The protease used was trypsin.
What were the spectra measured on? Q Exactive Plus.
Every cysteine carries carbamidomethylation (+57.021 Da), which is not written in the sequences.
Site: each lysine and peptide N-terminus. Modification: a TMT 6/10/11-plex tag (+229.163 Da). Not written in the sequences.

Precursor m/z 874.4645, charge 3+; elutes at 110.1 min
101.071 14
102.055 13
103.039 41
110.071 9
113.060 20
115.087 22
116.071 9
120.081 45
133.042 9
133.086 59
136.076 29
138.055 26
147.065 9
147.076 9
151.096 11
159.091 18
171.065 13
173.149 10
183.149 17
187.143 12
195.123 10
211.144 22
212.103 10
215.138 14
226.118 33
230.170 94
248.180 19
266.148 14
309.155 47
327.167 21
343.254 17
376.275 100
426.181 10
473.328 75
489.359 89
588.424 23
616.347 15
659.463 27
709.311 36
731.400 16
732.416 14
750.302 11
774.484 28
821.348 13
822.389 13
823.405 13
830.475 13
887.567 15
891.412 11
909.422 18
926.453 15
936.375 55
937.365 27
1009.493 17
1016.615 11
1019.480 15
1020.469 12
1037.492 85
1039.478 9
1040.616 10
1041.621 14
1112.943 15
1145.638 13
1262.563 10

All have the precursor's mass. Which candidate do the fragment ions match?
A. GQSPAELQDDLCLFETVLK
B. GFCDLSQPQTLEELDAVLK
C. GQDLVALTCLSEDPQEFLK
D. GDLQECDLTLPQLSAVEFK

Final answer: B, GFCDLSQPQTLEELDAVLK.

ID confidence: secure
What each peak is:
m/z 376.28: y1+
m/z 489.36: y2+
m/z 588.42: y3+
m/z 659.46: y4+
m/z 774.48: y5+
m/z 887.57: y6+
m/z 1016.62: y7+
m/z 1145.64: y8+
m/z 709.31: b4+
m/z 822.39: b5+
m/z 909.42: b6+
m/z 1037.49: b7+
m/z 891.41: b6-H2O+
m/z 1019.48: b7-H2O+
m/z 1020.47: b7-NH3+
m/z 1009.49: a7+
m/z 309.16: int(PQT-H2O)
m/z 327.17: int(PQT)
m/z 101.07: imm(Q)
m/z 102.06: imm(E)
m/z 120.08: imm(F)
m/z 133.04: imm(C(cam))
m/z 230.17: tag ion